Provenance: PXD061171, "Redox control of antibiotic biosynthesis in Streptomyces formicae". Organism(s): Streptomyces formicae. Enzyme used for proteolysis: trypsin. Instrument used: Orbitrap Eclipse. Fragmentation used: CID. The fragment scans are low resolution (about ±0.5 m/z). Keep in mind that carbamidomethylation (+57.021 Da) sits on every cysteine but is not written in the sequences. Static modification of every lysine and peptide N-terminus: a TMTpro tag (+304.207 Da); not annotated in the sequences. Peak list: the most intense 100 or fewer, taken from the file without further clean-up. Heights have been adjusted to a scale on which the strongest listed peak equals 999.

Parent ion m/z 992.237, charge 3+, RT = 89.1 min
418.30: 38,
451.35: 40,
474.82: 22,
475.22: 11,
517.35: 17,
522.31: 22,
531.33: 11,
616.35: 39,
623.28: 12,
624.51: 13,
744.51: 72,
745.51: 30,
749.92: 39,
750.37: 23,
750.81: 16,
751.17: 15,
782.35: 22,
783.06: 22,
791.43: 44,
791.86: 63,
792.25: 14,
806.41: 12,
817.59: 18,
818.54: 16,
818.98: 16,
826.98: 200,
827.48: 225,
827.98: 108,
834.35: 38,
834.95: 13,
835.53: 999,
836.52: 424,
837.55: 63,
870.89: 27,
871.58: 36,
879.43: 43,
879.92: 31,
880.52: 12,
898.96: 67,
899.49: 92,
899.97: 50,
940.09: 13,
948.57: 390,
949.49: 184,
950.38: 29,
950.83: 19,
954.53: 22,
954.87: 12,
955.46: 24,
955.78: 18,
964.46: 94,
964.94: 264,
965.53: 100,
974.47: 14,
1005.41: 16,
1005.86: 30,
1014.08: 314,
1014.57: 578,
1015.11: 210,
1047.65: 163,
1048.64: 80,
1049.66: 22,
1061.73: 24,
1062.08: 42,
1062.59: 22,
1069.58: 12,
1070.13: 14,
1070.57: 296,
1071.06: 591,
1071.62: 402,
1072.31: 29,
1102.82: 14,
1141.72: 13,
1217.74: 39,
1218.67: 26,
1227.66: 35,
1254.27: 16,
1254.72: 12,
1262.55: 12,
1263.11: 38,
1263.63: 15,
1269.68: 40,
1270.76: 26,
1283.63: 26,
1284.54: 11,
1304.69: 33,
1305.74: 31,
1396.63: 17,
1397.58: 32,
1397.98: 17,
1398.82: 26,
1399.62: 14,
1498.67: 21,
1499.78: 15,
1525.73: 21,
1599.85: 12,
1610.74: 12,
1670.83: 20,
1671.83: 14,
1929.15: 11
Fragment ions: y1 at 451.35, y2 at 522.31, y5 at 835.53, y6 at 948.57, y6++ at 474.82, y7 at 1047.65, y9 at 1217.74, y10 at 1304.69, b1 at 418.30, b3 at 616.35, b4 at 744.51, b6 at 954.53, b9 at 1269.68, b11 at 1498.67, b11++ at 749.92, b14++ at 879.43, b16++ at 964.94, b17++ at 1014.08, b18++ at 1071.06, b12-H2O++ at 791.43, b13-H2O++ at 826.98, b15-H2O++ at 898.96, b18-H2O++ at 1061.73, b4 M+1 at 745.51, y5 M+1 at 836.52, y6 M+1 at 949.49, y7 M+1 at 1048.64, y9 M+1 at 1218.67, b9 M+1 at 1270.76, y10 M+1 at 1305.74, b11 M+1 at 1499.78
Assignment: IVVQPLDAEQTTASGLVIPDTAK (prob. 0.99)
PTMs: only the fixed ones
Molecular formula: C120[13C]14H226N28[15N]4O42
Bonds covered: 13 of 22
Precursor neutral mass: 2973.689 Da